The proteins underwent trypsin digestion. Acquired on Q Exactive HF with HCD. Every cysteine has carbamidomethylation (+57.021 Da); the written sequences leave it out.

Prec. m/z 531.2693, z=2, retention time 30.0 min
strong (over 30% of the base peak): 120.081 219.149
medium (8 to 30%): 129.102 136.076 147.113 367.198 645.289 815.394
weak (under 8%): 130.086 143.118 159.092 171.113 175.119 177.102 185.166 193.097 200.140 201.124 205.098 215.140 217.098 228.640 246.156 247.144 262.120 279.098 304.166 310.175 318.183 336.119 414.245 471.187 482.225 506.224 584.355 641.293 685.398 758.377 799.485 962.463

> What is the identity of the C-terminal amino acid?
Lysine (K)

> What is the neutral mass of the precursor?
1060.524 Da; that is (m/z − 1.00728) times 2.

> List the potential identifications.
1) VFGIYDGYK (0.99)

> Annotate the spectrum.
- 147.113: y1
- 310.175: y2
- 367.198: y3
- 482.225: y4
- 645.289: y5
- 758.377: y6
- 815.394: y7
- 962.463: y8
- 247.144: b2
- 304.166: b3
- 129.102: y1-H2O
- 130.086: y1-NH3
- 219.149: a2
- 143.118: internal GI-CO
- 171.113: internal GI
- 177.102: internal FG-CO
- 205.098: internal FG
- 279.098: internal YD
- 318.183: internal FGI
- 336.119: internal YDG
- 120.081: immonium F
- 136.076: immonium Y

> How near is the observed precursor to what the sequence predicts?
Theoretical m/z = 531.2687, thus error = +1.0 ppm.